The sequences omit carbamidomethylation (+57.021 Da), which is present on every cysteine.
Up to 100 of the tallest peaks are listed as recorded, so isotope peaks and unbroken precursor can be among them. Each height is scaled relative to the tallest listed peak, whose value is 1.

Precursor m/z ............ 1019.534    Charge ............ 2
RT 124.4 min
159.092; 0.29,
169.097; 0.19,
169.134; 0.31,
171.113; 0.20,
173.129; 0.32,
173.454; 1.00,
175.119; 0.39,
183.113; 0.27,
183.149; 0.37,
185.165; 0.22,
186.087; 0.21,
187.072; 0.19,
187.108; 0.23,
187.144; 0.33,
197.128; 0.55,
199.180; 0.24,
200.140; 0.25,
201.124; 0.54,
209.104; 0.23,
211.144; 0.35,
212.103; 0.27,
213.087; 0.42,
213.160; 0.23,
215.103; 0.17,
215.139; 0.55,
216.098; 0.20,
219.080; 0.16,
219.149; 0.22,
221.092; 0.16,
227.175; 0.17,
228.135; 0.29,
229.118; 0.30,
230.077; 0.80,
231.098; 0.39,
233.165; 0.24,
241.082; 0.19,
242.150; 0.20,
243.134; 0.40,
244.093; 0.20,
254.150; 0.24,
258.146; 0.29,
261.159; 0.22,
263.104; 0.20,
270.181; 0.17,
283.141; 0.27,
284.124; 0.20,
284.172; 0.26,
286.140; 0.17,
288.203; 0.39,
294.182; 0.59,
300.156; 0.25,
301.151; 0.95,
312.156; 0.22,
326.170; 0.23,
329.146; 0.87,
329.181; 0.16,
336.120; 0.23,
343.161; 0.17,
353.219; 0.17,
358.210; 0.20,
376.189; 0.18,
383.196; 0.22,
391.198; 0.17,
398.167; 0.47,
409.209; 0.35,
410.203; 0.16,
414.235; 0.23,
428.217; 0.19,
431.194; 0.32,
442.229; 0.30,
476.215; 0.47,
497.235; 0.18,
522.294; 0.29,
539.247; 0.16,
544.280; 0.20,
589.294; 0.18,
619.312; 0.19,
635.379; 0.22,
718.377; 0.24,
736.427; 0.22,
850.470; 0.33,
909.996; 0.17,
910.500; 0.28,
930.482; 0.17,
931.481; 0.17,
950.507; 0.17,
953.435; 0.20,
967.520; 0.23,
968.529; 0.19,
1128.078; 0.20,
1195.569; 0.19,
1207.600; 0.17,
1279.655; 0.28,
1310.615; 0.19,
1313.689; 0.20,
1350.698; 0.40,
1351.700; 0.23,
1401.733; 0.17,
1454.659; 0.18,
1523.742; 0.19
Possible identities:
1. GGDVVFIADSNINTLIDFK - 0.85
2. none of these - 0.15
Formula: C92H144N22O30; Theoretical neutral mass: 2037.0419 Da; Matched intensity: 22%; Cleavages seen: 11 of 18; Order not shown by the fragments: G1-D3, F6-I7, D9-I12, F18-K19
Annotated peaks: 294.182 = y2 | 409.209 = y3 | 522.294 = y4 | 635.379 = y5 | 736.427 = y6 | 850.470 = y7 | 1279.655 = y11 | 1350.698 = y12 | 230.077 = b3 | 329.146 = b4 | 428.217 = b5 | 391.198 = y3-H2O | 410.203 = b5-H2O | 301.151 = a4 | 1351.700 = y12 iso1

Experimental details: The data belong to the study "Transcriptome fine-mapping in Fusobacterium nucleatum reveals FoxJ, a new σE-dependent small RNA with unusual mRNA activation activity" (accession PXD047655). The sample is from Fusobacterium nucleatum subsp. nucleatum ATCC 23726. The sample: strain: ATCC 23726; material: cells; genome: NZ_CP028109.1. For digestion, trypsin was used. Setup: Orbitrap Fusion, HCD.